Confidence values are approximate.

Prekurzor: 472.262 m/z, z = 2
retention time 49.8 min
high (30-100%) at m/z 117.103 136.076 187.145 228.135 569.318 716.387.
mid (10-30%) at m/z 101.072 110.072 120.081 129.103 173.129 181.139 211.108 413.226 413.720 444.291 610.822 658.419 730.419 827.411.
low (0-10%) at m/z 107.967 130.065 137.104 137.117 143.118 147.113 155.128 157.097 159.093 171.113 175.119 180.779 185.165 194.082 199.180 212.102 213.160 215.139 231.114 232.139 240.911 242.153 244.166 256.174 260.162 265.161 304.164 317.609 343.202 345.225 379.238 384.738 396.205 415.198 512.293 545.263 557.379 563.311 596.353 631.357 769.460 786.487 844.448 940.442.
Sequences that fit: {"VQFGVMTR[Label:13C(6)]": "very high"}
Modified residues: a heavy SILAC label on R8 | Explained intensity: 48% | Cleavages seen: 6 of 7 | From protein: Hepatocyte growth factor-regulated tyrosine kinase substrate (HGS, O14964) | Protein positions: 171-178
What each peak is:
101.07 → imm. Q
120.08 → imm. F
129.10 → int. GV-CO
157.10 → int. GV
181.14 → y1+
211.11 → b2-NH3+
228.14 → b2+
265.16 → y2-NH3+
304.16 → int. FGV
396.21 → y3-NH3+
413.23 → y3+
413.72 → y7-H2O++
415.20 → b4-NH3+
512.29 → y4+
569.32 → y5+
716.39 → y6+
827.41 → y7-NH3+
844.45 → y7+

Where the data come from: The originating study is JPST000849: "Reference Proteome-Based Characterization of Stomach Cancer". The sample derives from Homo sapiens. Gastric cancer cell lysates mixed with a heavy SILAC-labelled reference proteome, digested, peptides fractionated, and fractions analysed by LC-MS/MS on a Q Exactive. Sample conditions: strain: SNU-1; material: cells; health: stomach cancer; fraction: fraction 7. Digest: trypsin. Data were collected with HCD fragmentation on Q Exactive.